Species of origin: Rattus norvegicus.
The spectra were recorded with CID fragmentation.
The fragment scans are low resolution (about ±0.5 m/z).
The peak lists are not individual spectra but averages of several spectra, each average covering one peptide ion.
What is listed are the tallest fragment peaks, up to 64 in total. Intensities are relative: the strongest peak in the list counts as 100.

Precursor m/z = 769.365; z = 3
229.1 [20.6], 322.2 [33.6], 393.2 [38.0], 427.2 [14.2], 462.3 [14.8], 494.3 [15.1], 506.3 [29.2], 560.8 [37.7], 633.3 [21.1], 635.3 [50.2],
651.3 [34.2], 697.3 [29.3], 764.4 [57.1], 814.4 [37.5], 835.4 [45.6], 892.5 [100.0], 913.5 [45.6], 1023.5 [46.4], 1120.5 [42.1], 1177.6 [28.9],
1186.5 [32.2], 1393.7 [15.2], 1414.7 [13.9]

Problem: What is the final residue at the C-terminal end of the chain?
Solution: R, that is, arginine.

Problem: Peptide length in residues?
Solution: Number of residues: 21.

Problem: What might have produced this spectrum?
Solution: FGGIFEYVESGPMGAEELAFR
Assignment confidence: 0.99

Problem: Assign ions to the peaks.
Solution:
322.2	y2
393.2	y3
494.3	a5
506.3	y4
560.8	y10^2
635.3	y5
651.3	b6
697.3	y13^2
764.4	y6
814.4	b7
835.4	y7
892.5	y8
913.5	b8
1023.5	y9
1120.5	y10
1177.6	y11
1186.5	b11
1393.7	y13
1414.7	b13